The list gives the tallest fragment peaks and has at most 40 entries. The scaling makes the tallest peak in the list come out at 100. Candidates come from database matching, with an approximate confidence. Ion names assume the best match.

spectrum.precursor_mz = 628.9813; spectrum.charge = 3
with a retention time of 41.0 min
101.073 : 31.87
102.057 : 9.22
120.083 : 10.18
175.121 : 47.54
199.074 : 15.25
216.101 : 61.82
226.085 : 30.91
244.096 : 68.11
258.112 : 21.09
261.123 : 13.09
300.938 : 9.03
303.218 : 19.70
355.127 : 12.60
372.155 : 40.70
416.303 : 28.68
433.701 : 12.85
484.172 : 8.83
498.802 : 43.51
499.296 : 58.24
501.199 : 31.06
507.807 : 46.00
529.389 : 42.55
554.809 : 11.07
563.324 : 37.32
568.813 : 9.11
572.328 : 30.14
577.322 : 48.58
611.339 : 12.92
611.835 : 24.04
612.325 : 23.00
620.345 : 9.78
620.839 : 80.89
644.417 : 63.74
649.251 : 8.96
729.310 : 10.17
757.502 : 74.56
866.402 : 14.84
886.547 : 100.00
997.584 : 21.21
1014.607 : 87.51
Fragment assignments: nothing assigned
Top candidate: no reliable match
Neutral mass: 1883.922 Da

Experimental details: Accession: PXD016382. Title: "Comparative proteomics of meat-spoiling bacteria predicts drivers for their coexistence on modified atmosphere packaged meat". Enzyme: trypsin. MS instrument: Q Exactive HF-X | fragmentation: HCD.